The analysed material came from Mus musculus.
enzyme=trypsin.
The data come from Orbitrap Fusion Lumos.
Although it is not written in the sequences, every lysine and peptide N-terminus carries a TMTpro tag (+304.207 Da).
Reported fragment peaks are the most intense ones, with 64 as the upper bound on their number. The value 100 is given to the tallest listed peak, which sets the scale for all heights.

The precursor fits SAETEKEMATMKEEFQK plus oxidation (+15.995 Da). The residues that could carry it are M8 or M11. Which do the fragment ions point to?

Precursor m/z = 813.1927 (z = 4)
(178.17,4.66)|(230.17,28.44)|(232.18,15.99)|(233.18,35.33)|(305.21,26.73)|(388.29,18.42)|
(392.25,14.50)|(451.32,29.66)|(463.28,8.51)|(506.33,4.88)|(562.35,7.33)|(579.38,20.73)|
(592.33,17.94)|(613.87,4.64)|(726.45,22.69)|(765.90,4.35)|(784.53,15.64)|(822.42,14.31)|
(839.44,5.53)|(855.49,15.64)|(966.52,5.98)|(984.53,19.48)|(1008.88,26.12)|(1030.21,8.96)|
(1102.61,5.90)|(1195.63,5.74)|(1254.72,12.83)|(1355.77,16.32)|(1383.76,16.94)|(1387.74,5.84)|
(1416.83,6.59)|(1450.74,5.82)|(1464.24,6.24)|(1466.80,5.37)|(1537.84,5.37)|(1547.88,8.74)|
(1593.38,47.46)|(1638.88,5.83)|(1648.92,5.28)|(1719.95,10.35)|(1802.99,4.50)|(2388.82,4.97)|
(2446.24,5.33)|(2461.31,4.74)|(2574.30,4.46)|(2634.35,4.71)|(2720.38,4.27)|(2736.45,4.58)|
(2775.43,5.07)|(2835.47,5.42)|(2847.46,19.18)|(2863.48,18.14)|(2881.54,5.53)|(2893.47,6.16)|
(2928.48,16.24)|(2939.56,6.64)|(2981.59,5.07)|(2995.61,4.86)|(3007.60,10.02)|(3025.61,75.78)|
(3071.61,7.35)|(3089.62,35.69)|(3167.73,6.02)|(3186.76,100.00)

The site is M8, and the peptide is written SAETEKEM[+15.9949]ATMKEEFQK. y7 at 1547.88, y8 at 1648.92 and y9 at 1719.95: consistent with M8, not with M11.

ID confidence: firm
Peaks accounted for:
451.32	y1
579.38	y2
726.45	y3
855.49	y4
984.53	y5
1416.83	y6
1547.88	y7
1648.92	y8
1719.95	y9
392.25	b1
463.28	b2
592.33	b3
822.42	b5
1254.72	b6
1383.76	b7
765.90	b8^2+
562.35	y2-17
966.52	y5-18
1802.99	y10-64
1466.80	b8-64
1537.84	b9-64
1638.88	b10-64
1355.77	a7
305.21	tag ion